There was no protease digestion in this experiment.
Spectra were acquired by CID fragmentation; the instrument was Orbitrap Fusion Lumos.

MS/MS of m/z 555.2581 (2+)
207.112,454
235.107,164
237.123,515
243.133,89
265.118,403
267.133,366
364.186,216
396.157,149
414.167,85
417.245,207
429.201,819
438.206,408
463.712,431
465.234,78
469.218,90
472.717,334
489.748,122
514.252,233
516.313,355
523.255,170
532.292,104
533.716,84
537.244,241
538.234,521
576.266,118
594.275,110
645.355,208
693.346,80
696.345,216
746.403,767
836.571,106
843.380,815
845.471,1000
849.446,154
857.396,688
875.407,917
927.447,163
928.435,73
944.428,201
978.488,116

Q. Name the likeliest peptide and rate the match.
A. {"AYPHNLM[Oxidation]TF": 0.99}

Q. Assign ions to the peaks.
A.
a2: 207.112
b2: 235.107
y2: 267.133
y3-H2O: 396.157
y3: 414.167
y7-H2O++: 429.201
y7++: 438.206
b8-H2O++: 463.712
b4: 469.218
b8++: 472.717
p-CH4SO++: 523.255
b6: 696.345
b7: 843.380
y7-H2O: 857.396
y7: 875.407
b8: 944.428
Likely co-fragmented peptide: TYVTEVREL/2 at m/z 555.30, with b2 265.118, b3 364.186, y3 417.245, b4 465.234, y4 516.313, b5 594.275, y5 645.355, b6 693.346, y6 746.403, y7 845.471, b7 849.446, b8 978.488